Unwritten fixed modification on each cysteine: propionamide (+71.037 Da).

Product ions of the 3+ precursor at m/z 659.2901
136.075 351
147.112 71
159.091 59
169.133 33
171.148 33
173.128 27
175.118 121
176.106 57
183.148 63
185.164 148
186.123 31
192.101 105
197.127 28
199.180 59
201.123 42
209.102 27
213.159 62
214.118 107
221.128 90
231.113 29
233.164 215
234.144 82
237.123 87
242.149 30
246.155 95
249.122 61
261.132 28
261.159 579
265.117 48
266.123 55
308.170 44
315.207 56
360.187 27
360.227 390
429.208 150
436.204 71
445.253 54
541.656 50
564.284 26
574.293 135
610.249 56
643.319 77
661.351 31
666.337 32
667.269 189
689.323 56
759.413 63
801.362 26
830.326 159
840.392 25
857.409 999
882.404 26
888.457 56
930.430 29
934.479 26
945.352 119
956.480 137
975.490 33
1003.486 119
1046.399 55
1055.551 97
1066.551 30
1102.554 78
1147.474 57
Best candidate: YTIGHAWTTDYGCSDSK, probability 0.99
Modifications: only the fixed ones
Theoretical neutral mass: 1974.8418 Da
Precursor mass error: +3.4 ppm
Share of listed intensity explained: 26%
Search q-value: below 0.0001
Neutral mass: 1974.848 Da
Order taken from the database: Y1-T2, I3-A6, S14-D15
Ion assignments: 136.075 (imm(Y)), 667.269 (y6), 830.326 (y7), 945.352 (y8), 237.123 (a2), 234.144 (y2), 643.319 (b6), 147.112 (y1), 436.204 (y4), 159.091 (imm(W)), 1147.474 (y10), 610.249 (y5), 266.123 (int. GHA), 1046.399 (y9), 265.117 (b2), 308.170 (int. IGH), 930.430 (b8), 360.187 (b3-H2O)

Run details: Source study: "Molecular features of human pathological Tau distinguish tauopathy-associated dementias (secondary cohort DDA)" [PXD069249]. Source species: Homo sapiens. Sample details: material: brain tissue, Brodmann area 39; extract: sarkosyl-insoluble fraction; clinical group: corticobasal degeneration. Proteolytic enzyme: trypsin. Fragmentation: HCD; instrument: Q Exactive HF.